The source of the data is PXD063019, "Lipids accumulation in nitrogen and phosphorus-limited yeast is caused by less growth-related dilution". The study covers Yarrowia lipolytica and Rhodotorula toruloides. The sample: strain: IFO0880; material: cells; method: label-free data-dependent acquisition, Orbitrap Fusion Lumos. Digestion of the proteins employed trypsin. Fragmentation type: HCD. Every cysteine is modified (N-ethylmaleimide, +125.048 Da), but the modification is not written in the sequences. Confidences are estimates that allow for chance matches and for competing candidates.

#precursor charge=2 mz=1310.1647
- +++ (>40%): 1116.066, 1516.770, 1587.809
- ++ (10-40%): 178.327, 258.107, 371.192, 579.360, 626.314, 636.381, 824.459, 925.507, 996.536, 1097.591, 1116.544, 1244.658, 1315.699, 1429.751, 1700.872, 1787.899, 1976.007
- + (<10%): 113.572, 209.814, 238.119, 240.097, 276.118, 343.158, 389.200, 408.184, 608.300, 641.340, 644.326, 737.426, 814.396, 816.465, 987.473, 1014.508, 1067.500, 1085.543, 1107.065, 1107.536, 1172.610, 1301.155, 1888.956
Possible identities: {"SSTLPSASTSIASNAFTATSTGPPPIR": "99%"}
Mods: none
Chemical formula: C112H183N31O41
Calculated monoisotopic mass: 2618.3188 Da
Explained intensity: 87%
Backbone bonds with an ion: 18 of 26
Observed mass: 2618.315 Da
Fragment assignments: {"y5": 579.360, "y6 +G": 636.381, "y7 +T": 737.426, "y8 +S": 824.459, "y9 +T": 925.507, "y10 +A": 996.536, "y11 +T": 1097.591, "y12 +F": 1244.658, "y13 +A": 1315.699, "y14 +N": 1429.751, "y15 +S": 1516.770, "y16 +A": 1587.809, "y17 +I": 1700.872, "y18 +S": 1787.899, "y19 +T": 1888.956, "y20 +S": 1976.007, "y23^2+ +PSA": 1116.066, "y24^2+ +L": 1172.610, "b3 +SST": 276.118, "b4 +L": 389.200, "b7 +PSA": 644.326, "y23-H2O^2+": 1107.065, "y23-NH3^2+": 1107.536, "b3-H2O": 258.107, "b4-H2O": 371.192, "b7-H2O": 626.314, "b9-H2O": 814.396, "b11-H2O": 1014.508, "b12-H2O": 1085.543, "parent-H2O^2+": 1301.155, "PSAS internal": 343.158}